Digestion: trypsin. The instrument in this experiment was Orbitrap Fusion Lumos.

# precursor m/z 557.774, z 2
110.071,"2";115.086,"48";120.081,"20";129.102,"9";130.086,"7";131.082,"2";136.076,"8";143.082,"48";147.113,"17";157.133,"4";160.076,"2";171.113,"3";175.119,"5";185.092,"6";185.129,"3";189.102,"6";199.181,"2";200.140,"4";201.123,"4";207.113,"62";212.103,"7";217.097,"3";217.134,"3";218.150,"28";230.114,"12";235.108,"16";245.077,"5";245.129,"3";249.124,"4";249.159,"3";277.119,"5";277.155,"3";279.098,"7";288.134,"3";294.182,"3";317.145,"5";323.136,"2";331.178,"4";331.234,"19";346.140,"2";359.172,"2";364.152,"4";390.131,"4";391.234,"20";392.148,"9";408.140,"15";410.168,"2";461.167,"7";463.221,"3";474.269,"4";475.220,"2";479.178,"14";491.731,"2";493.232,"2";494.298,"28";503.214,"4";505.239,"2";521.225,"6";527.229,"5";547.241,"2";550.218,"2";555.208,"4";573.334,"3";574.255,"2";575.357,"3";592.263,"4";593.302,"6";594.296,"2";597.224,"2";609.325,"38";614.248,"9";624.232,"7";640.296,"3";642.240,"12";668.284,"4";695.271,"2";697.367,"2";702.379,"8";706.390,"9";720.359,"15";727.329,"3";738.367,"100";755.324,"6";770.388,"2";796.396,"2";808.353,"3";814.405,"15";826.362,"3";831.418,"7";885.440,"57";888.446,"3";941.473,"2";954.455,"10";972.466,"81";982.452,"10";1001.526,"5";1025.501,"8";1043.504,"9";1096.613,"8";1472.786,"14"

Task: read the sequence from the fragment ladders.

Precursor m/z 557.774 at 2+ works out to 1113.533 Da neutral mass.

Starting from water plus a proton (19.018), the y series reads from the C-terminus:
y1 147.113: +128.095 = K
y2 218.150: +71.037 = A
y3 331.234: +113.084 = L/I
y4 494.298: +163.064 = Y
y5 609.325: +115.027 = D
y6 738.367: +129.042 = E
y7 885.440: +147.073 = F
y8 972.466: +87.026 = S
y9 1043.504: +71.038 = A
MH+ minus the last y ion: 71.04 = A

Beginning at a proton (1.007), read the b ions from the N-terminus:
b2 143.082: +142.075 = a gap consistent with A + A
b3 230.114: +87.032 = S

For the matched peptide, AASFEDYLAK, the calculated mass is 1113.534 Da. The mass differences alone cannot distinguish L from I.

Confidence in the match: 99%
Fragment matches: 147.113 is y1 +K, 218.150 is y2 +A, 331.234 is y3 +L, 494.298 is y4 +Y, 609.325 is y5 +D, 738.367 is y6 +E, 885.440 is y7 +F, 972.466 is y8 +S, 1043.504 is y9 +A, 143.082 is b2 +AA, 230.114 is b3 +S, 129.102 is y1-18, 130.086 is y1-17, 200.140 is y2-18, 201.123 is y2-17, 720.359 is y6-18, 954.455 is y8-18, 1025.501 is y9-18, 212.103 is b3-18, 359.172 is b4-18, 115.086 is a2, 157.133 is int(LA-28), 185.129 is int(LA), 207.113 is int(SF-28), 217.097 is int(SF-18), 235.108 is int(SF), 245.077 is int(ED), 249.124 is int(FE-28), 249.159 is int(YL-28), 277.119 is int(FE), 277.155 is int(YL), 279.098 is int(DY), 346.140 is int(SFE-18), 364.152 is int(SFE), 390.131 is int(EDY-18), 392.148 is int(FED), 408.140 is int(EDY), 463.221 is int(DYLA), 479.178 is int(SFED), 521.225 is int(EDYL), 555.208 is int(FEDY), 120.081 is imm. F, 136.076 is imm. Y